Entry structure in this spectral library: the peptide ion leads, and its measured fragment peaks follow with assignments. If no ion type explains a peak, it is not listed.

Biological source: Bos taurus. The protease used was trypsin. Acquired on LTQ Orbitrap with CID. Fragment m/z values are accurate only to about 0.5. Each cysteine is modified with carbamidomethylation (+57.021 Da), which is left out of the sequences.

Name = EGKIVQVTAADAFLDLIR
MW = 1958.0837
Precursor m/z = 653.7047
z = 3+
m/z,intensité,attribution
288.2,2727,y2
401.5,4375,y3
490.5,1498,b10-H2O 2+
499.5,2264,b10 2+
516.3,10000,y4
592.7,2347,b12 2+
713.5,1075,b14-H2O 2+
716.9,1824,y13 2+
722.5,4512,b14 2+
776.5,8848,y6
780.1,6255,b15 2+
836.6,2079,b16 2+
847.5,2010,y7
884.2,6650,b17-H2O 2+
893.0,4558,b17 2+
962.8,5903,y8
1540.8,1052,b15-H2O
ID confidence: 0.99

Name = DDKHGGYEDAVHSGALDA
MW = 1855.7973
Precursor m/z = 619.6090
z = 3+
m/z,intensité,attribution
500.6,978,y15 3+ or b9-H2O 2+
509.4,1774,b9 2+
514.3,864,b15 3+
590.2,10000,b17 3+
735.1,809,b14 2+
749.8,1367,y15 2+
770.7,2703,b15 2+
818.2,1759,b16-H2O 2+ or b16-NH3 2+
827.0,4949,b16 2+
840.5,367,y9
884.5,3311,b17 2+
ID confidence: 0.99